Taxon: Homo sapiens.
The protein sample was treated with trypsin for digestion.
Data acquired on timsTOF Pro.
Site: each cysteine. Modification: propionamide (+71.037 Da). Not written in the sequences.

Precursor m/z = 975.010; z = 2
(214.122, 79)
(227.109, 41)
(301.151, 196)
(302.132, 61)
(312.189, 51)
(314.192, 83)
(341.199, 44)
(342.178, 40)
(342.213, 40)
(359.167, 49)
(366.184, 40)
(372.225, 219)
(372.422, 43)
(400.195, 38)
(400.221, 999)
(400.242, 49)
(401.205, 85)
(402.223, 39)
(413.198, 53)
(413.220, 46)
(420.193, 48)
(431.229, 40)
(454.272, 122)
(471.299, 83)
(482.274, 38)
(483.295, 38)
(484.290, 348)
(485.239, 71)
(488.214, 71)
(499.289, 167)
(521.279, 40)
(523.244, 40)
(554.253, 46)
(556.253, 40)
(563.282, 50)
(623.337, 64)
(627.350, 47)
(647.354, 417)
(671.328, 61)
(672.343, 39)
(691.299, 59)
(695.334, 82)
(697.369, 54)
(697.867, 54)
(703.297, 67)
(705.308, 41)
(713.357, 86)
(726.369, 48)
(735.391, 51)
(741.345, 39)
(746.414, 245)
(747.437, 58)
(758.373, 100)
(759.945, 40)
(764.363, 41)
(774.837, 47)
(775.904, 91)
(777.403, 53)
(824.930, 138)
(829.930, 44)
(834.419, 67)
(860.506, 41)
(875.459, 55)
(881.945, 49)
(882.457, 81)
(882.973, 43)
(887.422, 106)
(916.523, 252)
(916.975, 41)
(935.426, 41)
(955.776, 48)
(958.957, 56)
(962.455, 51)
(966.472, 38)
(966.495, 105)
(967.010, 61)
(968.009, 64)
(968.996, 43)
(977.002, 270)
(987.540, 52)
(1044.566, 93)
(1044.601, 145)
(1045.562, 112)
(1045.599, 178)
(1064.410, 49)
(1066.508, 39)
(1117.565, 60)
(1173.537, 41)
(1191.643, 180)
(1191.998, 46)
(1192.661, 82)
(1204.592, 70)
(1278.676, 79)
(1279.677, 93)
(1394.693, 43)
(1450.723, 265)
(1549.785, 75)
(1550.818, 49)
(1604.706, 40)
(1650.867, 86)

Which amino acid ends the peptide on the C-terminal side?
That is lysine (K).

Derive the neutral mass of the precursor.
1948.005 Da, obtained as 2 × (m/z − 1.00728).

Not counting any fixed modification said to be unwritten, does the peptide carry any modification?
No modification to report.

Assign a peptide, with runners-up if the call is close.
SVNVVGDSFGAGIVYHLSK (0.99)

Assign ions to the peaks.
484.290	y4
647.354	y5
746.414	y6
916.523	y8
1044.601	y10
1191.643	y11
1278.676	y12
697.369	y13^2
1450.723	y14
1549.785	y15
824.930	y16^2
881.945	y17^2
301.151	b3
400.221	b4
499.289	b5
671.328	b7
758.373	b8
962.455	b10
741.345	b8-NH3
887.422	b9-H2O
372.225	a4
966.495	p-NH3^2
400.195	internal VYH
697.867	y13^2 M+1
1045.599	y10 M+1
1279.677	y12 M+1

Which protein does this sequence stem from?
Excitatory amino acid transporter 2 (SLC1A2, P43004), residues 480 to 498.

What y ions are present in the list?
y4, y5, y6, y8, y10, y11, y12, y13, y14, y15, y16 and y17.